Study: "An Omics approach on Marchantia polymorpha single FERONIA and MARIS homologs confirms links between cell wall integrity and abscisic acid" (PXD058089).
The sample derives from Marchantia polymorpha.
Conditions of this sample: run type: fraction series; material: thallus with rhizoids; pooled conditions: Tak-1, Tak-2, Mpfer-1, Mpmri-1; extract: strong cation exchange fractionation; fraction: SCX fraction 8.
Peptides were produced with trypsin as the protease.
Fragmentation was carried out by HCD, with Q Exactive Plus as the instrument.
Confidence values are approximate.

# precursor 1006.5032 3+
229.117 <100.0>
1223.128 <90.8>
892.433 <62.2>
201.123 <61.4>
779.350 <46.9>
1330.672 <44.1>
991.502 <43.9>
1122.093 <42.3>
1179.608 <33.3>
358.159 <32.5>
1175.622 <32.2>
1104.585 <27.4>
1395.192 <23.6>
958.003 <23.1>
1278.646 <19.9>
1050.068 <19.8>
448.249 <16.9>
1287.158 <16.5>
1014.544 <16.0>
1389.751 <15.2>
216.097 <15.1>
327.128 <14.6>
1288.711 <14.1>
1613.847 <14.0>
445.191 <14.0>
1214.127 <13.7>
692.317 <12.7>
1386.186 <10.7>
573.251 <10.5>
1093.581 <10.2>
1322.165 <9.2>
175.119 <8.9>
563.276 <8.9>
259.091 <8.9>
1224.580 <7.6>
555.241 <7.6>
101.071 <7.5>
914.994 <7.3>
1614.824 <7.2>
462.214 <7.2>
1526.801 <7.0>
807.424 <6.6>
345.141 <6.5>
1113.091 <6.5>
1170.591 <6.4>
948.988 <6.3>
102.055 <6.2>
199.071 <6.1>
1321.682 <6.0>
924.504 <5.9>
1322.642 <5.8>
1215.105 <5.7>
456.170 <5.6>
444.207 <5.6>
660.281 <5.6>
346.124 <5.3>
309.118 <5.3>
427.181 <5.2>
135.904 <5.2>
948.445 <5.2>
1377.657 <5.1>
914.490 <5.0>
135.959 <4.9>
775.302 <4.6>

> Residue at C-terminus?
Arginine, i.e. R.

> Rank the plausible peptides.
- VEESQSDGSALSTISHTLALVLSEDTTAR (confidence 99%)

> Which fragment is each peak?
y1 (175.119) | y4 (448.249) | y5 (563.276) | y6 (692.317) | y7 (779.350) | y8 (892.433) | y9 (991.502) | y10 (1104.585) | y11 (1175.622) | y12 (1288.711) | y13 (1389.751) | y14 (1526.801) | y15 (1613.847) | y15²⁺ (807.424) | y17²⁺ (914.490) | y18²⁺ (958.003) | y19²⁺ (1014.544) | y20²⁺ (1050.068) | y21²⁺ (1093.581) | y22²⁺ (1122.093) | y23²⁺ (1179.608) | y24²⁺ (1223.128) | y25²⁺ (1287.158) | y26²⁺ (1330.672) | y27²⁺ (1395.192) | b2 (229.117) | b3 (358.159) | b4 (445.191) | b5 (573.251) | b6 (660.281) | b7 (775.302) | y22-H2O²⁺ (1113.091) | y23-H2O²⁺ (1170.591) | y24-H2O²⁺ (1214.127) | y25-NH3²⁺ (1278.646) | y26-NH3²⁺ (1322.165) | y27-H2O²⁺ (1386.186) | b4-H2O (427.181) | b5-H2O (555.241) | b19-H2O²⁺ (948.445) | b27-H2O²⁺ (1377.657) | a2 (201.123) | int SQ (216.097) | int EE (259.091) | int ESQ-H2O (327.128) | int ESQ (345.141) | int EES (346.124) | imm. Q (101.071) | imm. E (102.055) | y17²⁺ iso1 (914.994)

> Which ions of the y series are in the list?
y1, y4, y5, y6, y7, y8, y9, y10, y11, y12, y13, y14, y15, y17, y18, y19, y20, y21, y22, y23, y24, y25, y26 and y27.